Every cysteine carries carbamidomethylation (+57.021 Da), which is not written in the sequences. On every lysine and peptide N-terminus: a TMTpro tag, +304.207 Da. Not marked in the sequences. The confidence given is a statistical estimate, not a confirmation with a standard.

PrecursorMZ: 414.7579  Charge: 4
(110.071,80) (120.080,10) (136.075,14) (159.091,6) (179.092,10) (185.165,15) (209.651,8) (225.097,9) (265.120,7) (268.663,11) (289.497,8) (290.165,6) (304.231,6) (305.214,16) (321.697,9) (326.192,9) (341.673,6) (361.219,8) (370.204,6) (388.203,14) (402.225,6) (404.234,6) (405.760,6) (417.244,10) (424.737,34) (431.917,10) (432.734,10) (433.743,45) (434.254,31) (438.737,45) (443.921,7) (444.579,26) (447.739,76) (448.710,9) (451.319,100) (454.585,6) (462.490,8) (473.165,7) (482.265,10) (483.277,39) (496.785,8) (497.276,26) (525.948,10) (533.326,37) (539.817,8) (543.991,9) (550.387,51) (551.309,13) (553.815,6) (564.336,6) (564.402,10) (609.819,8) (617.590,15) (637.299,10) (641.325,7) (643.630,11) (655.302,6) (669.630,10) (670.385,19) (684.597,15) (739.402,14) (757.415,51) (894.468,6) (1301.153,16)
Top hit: IDHSHVLVK (confidence 99%)
Modified residues: only the fixed ones
Chemical formula: C63[13C]14H128N16[15N]4O19
Precursor mass error: +0.6 ppm
Backbone bonds with an ion: 7 of 8
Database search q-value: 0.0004
Protein match: Up-regulator of cell proliferation (URGCP, Q8TCY9)
Residues the ladder does not order: I1-D2
Interpreted peaks:
  451.319 y1
  550.387 y2
  533.326 b2
  670.385 b3
  757.415 b4
  894.468 b5
  447.739 b5²⁺
  497.276 b6²⁺
  553.815 b7²⁺
  739.402 b4-H2O
  370.204 b4-H2O²⁺
  438.737 b5-H2O²⁺
  225.097 int(HS)
  110.071 imm(H)
  305.214 tag ion

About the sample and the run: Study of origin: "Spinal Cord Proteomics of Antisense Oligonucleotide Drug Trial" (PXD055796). This sample is of Homo sapiens origin. Sample details: run type: fraction series; material: spinal cord tissue; extract: high-pH reversed-phase peptide fraction; fraction: 05. Digestion was done with trypsin. Instrument: Orbitrap Astral (fragmentation by HCD).